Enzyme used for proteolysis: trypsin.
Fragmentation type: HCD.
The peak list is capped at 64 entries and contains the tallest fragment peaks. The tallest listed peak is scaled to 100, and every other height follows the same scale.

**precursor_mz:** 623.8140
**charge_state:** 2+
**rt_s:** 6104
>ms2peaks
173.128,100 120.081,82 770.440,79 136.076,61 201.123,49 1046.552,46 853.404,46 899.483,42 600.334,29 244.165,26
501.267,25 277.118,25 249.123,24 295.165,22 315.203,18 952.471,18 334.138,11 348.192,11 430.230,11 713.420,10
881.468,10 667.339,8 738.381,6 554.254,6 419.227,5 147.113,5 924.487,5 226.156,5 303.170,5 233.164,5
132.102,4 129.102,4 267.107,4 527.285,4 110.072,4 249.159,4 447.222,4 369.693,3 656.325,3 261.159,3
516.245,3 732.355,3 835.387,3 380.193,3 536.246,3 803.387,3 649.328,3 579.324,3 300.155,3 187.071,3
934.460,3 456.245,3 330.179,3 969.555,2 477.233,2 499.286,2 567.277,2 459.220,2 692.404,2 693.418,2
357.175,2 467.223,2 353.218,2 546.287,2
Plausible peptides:
#1 HELSSLADVYI: fairly confident, 90%
PTMs: none; Matched intensity: 23%; Bonds covered: 9 of 10; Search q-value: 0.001; Neutral mass: 1245.613 Da; Peptide ends: one end was not made by the enzyme; Stretches of unproven order: H1-E2
Peak annotations: immonium H 110.07 | y1+ 132.10 | immonium Y 136.08 | b2+ 267.11 | y2+ 295.17 | LAD internal 300.16 | b7++ 369.69 | b3+ 380.19 | b4+ 467.22 | b5-H2O+ 536.25 | b5+ 554.25 | b6-H2O+ 649.33 | b6+ 667.34 | b7+ 738.38 | b8-H2O+ 835.39 | b8+ 853.40 | b9-H2O+ 934.46 | b9+ 952.47